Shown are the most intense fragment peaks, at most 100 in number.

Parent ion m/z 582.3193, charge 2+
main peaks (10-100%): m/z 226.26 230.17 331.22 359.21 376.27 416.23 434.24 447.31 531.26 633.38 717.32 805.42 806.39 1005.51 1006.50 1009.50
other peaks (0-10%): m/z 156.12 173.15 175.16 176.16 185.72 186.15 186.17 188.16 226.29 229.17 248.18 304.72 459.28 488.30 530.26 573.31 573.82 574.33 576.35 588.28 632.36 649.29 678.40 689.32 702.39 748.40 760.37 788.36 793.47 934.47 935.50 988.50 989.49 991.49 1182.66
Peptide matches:
- (+229.16)-EGDGEAK(+229.16) | 0.99
Matched intensity: 62%
Marked peaks: 376.27: y1, 447.31: y2, 576.35: y3, 633.38: y4, 748.40: y5, 805.42: y6, 359.21: b1, 416.23: b2, 531.26: b3, 588.28: b4, 717.32: b5, 788.36: b6, 331.22: a1, 689.32: a5, 760.37: a6, 573.31: precursor-H2O++, 230.17: whole tag

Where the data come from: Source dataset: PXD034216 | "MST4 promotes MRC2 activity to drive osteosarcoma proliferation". The sample was sourced from Homo sapiens. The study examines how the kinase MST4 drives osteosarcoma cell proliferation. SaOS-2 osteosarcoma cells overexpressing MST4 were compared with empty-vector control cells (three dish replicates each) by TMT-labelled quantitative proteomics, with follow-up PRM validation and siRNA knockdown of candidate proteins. Proteins were cut into peptides with trypsin. Acquired on Orbitrap Fusion with HCD.